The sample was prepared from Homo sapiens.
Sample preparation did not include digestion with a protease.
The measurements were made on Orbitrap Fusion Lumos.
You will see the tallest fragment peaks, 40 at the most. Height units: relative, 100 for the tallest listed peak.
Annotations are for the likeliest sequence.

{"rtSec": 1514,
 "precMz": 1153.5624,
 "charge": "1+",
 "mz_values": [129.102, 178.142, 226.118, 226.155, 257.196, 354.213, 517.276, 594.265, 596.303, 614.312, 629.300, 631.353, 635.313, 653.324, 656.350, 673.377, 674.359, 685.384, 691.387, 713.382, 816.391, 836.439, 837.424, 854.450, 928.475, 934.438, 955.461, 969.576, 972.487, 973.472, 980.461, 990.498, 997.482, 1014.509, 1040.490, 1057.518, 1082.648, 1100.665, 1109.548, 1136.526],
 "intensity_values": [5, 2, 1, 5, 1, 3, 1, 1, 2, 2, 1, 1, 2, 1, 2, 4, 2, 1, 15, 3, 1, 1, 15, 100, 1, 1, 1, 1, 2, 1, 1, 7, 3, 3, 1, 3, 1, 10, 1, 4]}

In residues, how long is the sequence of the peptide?
9 residues in total.

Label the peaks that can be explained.
629.30 y4, 854.45 y6, 653.32 b6, 816.39 b7, 972.49 b8, 837.42 y6-NH3, 635.31 b6-H2O, 955.46 b8-NH3, 1136.53 prec-NH3, 226.16 int(PK), 354.21 int(PKQ), 517.28 int(PKQY), 673.38 int(PKQYR)

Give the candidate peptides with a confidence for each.
PSDPKQYRY - 0.99

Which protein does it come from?
Nardilysin (NRDC, O43847), residues 107 to 115.

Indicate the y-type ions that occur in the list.
y4 and y6.